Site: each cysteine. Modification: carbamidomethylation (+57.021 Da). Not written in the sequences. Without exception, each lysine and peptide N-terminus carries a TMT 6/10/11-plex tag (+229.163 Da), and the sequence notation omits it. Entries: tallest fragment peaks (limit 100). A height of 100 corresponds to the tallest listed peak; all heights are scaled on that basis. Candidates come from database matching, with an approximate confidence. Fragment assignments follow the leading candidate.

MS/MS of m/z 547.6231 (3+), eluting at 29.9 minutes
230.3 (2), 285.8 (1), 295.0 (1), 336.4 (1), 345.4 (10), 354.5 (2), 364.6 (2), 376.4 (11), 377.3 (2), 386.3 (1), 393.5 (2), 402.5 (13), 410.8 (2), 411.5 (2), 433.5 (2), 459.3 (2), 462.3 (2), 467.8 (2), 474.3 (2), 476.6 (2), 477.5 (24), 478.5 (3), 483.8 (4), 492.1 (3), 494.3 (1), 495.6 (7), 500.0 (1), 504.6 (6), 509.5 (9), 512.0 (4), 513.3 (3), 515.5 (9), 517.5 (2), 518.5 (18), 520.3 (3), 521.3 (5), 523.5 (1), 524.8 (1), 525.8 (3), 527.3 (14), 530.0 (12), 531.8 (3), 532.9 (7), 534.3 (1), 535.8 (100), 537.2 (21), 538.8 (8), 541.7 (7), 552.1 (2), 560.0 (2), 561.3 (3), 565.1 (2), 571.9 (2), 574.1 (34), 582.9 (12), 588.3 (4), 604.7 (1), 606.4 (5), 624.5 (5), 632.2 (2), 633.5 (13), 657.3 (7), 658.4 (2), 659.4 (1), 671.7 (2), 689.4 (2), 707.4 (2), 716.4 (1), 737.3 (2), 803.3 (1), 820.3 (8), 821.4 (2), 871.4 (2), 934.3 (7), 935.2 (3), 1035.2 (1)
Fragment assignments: 345.4 (y4-H2O^2+), 354.5 (y4^2+), 376.4 (y1), 377.3 (y1 iso1), 467.8 (b5^2+), 477.5 (y2), 478.5 (y2 iso1), 509.5 (b6-H2O^2+), 518.5 (b6^2+), 574.1 (y7^2+ or b7-H2O^2+), 582.9 (b7^2+), 588.3 (y3-H2O), 606.4 (y3), 633.5 (b8^2+), 657.3 (b3), 658.4 (b3 iso1), 689.4 (y4-H2O)
Peptide matches: {"TYYYNTETK": "almost certain"}
Precursor mass error: -1.5 ppm | Matched intensity: 34% | Bonds covered: 5 of 8 | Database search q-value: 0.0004 | Protein: Pre-mRNA-processing factor 40 homolog A (PRPF40A, O75400) | Taxon: Homo sapiens | Measured neutral mass: 1639.847 Da

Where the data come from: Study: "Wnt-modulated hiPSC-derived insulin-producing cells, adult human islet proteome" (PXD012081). The sample derives from Homo sapiens. Conditions of this sample: run type: fraction series; material: hiPSC-derived pancreatic endocrine cells and adult pancreatic islets (mixed in TMT pool); extract: basic pH reversed-phase peptide fraction. For digestion, trypsin was used. Precursors were fragmented using CID; instrument: Orbitrap Fusion. Fragments were measured at unit resolution, so match them within 0.5 m/z.